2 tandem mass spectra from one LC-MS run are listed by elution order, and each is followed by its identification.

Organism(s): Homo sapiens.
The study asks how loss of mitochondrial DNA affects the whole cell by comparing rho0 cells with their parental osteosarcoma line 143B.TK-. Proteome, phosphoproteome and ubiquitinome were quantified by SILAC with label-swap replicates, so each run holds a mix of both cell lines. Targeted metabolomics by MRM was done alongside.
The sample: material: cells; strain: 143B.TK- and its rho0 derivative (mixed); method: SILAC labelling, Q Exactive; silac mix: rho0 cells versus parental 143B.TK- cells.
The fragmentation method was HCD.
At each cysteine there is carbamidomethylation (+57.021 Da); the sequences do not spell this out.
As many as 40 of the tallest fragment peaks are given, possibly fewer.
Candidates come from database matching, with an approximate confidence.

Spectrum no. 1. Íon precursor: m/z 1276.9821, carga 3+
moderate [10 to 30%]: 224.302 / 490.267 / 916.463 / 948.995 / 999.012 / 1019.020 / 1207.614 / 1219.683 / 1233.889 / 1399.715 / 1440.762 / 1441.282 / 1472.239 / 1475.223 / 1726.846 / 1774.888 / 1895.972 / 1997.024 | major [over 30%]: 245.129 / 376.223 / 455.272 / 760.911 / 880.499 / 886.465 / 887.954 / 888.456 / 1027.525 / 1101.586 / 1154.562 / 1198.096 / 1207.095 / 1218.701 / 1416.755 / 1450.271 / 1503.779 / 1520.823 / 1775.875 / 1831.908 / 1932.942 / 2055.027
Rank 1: LGQRPLSQPAGISTNPFMTGPSSSPFASKPPTTNPFL as its M+1 isotope (0.90)
Modified residues: none
Elemental formula: C172H267N45O52S
Measured neutral mass: 3827.924 Da (M+1 peak)
Fragment matches: int(PF) = 245.129 | y3 = 376.223 | b4 = 455.272 | y4 = 490.267 | b15(2+) = 760.911 | b8 = 880.499 | y8 = 886.465 | y17(2+) = 887.954 | y17(2+)+i = 888.456 | y18(2+) = 916.463 | b19(2+) = 999.012 | b20-NH3(2+) = 1019.020 | b20(2+) = 1027.525 | y10 = 1101.586 | y22(2+) = 1154.562 | b24-NH3(2+) = 1198.096 | b12 = 1218.701 | y13-NH3 = 1399.715 | y13 = 1416.755 | y14 = 1503.779 | b15 = 1520.823 | b34(2+) = 1726.846 | y17 = 1774.888 | y18 = 1831.908 | b18 = 1895.972 | y19 = 1932.942 | b19 = 1997.024

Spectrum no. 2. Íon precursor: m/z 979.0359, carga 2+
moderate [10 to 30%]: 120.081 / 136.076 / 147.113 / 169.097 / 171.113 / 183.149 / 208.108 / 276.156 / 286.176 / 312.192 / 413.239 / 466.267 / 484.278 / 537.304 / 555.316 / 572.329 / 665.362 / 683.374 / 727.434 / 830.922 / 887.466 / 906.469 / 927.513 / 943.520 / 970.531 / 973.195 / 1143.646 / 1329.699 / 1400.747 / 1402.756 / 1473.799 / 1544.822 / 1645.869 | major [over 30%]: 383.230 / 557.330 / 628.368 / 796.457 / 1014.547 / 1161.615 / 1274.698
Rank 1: TPLTAAQLFSEAVAPAIEK (0.99)
Modified residues: none
Elemental formula: C89H145N21O28
Precursor error: +0.2 ppm
Measured neutral mass: 1956.057 Da
Fragment matches: immonium F = 120.081 | y1 = 147.113 | int(AP) = 169.097 | a2 = 171.113 | y2 = 276.156 | int(LTA) = 286.176 | b3 = 312.192 | int(PLTA) = 383.230 | b4 = 413.239 | b5-H2O = 466.267 | b5 = 484.278 | b6-H2O = 537.304 | b6 = 555.316 | y5 = 557.330 | y6 = 628.368 | b7-H2O = 665.362 | b7 = 683.374 | y7 = 727.434 | b8 = 796.457 | y9 = 927.513 | b9 = 943.520 | p-NH3(2+) = 970.531 | y10 = 1014.547 | y11 = 1161.615 | y12 = 1274.698 | b13 = 1329.699 | b14 = 1400.747 | y13 = 1402.756 | y14 = 1473.799 | y15 = 1544.822 | y16 = 1645.869